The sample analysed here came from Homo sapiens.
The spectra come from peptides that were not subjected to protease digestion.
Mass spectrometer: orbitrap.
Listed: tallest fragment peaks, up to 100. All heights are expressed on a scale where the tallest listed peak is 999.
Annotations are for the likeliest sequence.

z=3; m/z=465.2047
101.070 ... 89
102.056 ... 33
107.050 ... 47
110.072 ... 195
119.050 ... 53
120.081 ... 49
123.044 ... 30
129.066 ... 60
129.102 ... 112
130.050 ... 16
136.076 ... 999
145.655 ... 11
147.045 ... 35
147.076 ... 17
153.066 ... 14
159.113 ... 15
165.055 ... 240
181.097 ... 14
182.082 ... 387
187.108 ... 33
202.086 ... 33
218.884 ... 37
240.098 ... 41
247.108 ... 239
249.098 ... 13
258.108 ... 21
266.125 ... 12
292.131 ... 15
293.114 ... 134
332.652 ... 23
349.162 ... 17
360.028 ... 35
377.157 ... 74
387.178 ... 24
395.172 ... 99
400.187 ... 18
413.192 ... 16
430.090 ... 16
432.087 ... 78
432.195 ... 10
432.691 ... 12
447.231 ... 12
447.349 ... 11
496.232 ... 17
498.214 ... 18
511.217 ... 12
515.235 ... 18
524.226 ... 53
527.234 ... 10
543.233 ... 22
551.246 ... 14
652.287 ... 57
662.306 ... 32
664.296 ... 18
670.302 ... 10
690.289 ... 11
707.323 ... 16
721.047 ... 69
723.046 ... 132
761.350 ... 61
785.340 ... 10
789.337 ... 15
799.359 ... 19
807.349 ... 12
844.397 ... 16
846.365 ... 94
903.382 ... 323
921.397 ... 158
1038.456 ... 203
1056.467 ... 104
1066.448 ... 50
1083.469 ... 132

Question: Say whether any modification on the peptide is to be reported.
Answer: Nope.

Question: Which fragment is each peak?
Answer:
101.070	immonium Q
102.056	a1+
110.072	immonium H
120.081	immonium F
136.076	immonium Y
182.082	y1+
240.098	b2-H2O+
258.108	b2+
266.125	int(QH)
292.131	y2-H2O+
293.114	y2-NH3+
377.157	b3-H2O+
395.172	b3+
413.192	int(QHF)
432.691	b7++
524.226	b4-H2O+
652.287	b5-H2O+
670.302	b5+
789.337	b6-H2O+
807.349	b6+
846.365	b7-H2O+
903.382	b8-H2O+
921.397	b8+
1066.448	b9-H2O+

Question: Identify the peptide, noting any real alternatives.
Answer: EQHFQHGGYQY (99%)

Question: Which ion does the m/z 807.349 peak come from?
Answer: The ion b6+ accounts for m/z 807.349: the first 6 residues (EQHFQH), charge 1+.

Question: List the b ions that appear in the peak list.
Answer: b2, b3, b5, b6, b7 and b8.

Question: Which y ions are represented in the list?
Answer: y1.

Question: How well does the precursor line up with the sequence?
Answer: The calculated m/z comes out at 465.2022, for an error of +5.4 ppm.